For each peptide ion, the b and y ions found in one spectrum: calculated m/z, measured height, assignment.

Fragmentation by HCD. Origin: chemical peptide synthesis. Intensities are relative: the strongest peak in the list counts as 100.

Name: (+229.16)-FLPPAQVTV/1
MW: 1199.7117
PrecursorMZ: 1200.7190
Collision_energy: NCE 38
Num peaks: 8
219.134 2 y2
377.239 100 b1
490.323 59 b2
587.375 6 b3
614.351 4 y6
711.404 34 y7
755.465 3 b5
883.524 4 b6

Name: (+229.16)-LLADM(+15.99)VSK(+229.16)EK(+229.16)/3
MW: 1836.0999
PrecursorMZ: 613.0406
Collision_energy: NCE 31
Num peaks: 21
343.254 46 b1
376.276 28 y1
431.792 16 y3²⁺
456.338 27 b2
475.308 23 y4²⁺
505.318 15 y2
524.842 17 y5²⁺
527.375 15 b3
598.360 84 y6²⁺
642.402 100 b4
655.873 9 y7²⁺
666.902 9 b8²⁺
691.392 27 y8²⁺
731.423 15 b9²⁺
747.934 42 y9²⁺
789.438 6 b5
862.576 3 y3
888.506 3 b6
949.608 10 y4
1048.677 3 y5
1461.839 5 b9

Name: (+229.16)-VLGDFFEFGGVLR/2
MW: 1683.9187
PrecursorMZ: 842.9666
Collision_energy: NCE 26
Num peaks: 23
175.119 39 y1
288.203 4 y2
329.239 100 b1
442.323 52 b2
444.293 4 y4
499.344 12 b3
501.314 7 y5
614.371 90 b4
648.383 43 y6
761.440 15 b5
777.425 7 y7
908.508 8 b6
924.494 6 y8
1037.551 27 b7
1071.562 45 y9
1184.619 4 b8
1186.589 4 y10
1241.640 2 b9
1243.611 16 y11
1298.662 5 b10
1356.695 28 y12
1397.730 6 b11
1510.814 5 b12

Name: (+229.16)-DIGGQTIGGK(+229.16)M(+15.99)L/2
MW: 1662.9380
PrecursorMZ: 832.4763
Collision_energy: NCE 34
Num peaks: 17
345.197 100 b1
458.281 38 b2
515.303 19 b3
572.324 17 b4
636.395 3 y3
693.417 67 y4
700.383 32 b5
750.438 20 y5
766.929 17 b11²⁺
801.430 37 b6
863.522 6 y6
914.514 24 b7
964.570 6 y7
971.536 10 b8
1149.650 4 y9
1206.671 10 y10
1319.755 4 y11

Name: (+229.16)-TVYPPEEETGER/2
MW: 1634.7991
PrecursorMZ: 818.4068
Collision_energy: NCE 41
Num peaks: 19
175.119 47 y1
304.162 3 y2
331.218 100 b1
361.183 9 y3
430.286 84 b2
462.231 30 y4
473.709 3 y8²⁺
522.236 4 y9²⁺
591.273 17 y5
593.350 59 b3
690.402 2 b4
720.316 15 y6
849.358 4 y7
916.498 4 b6
946.411 14 y8
1043.464 32 y9
1045.540 2 b7
1206.527 8 y10
1305.596 6 y11